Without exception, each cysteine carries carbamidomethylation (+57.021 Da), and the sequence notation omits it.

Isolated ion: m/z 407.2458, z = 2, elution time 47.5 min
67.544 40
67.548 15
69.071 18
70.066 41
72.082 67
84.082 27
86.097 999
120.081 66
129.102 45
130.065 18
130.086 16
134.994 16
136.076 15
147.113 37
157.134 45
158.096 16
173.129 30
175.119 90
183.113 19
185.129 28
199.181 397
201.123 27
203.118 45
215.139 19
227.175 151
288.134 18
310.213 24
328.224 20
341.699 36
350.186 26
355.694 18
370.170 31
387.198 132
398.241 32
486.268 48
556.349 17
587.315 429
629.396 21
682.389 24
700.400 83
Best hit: ILTVPDR (prob. 98%)
Modified residues: none; Formula: C36H64N10O11; Explained intensity: 83%; Cleavages seen: 5 of 6; Protein's organism: Pristionchus pacificus; Observed mass: 812.477 Da; Residues whose order the peaks leave open: P5-D6
Peaks accounted for:
175.119,y1
387.198,y3
486.268,y4
587.315,y5
700.400,y6
227.175,b2
328.224,b3
370.170,y3-NH3
682.389,y6-H2O
341.699,y6-H2O++
310.213,b3-H2O
199.181,a2
398.241,precursor-H2O++
173.129,int. TV-CO
183.113,int. TV-H2O
201.123,int. TV
215.139,int. LT
70.066,immonium P
72.082,immonium V
86.097,immonium L/I

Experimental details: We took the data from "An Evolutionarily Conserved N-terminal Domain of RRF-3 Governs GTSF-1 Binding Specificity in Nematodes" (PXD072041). The study covers Caenorhabditis briggsae and Pristionchus pacificus. Recorded for this sample: material: whole animals (gravid adults); genotype: wild type; treatment: IgG control (rabbit IgG); time: adult; extract: immunoprecipitation. For digestion, trypsin was used. Setup: Q Exactive Plus, HCD.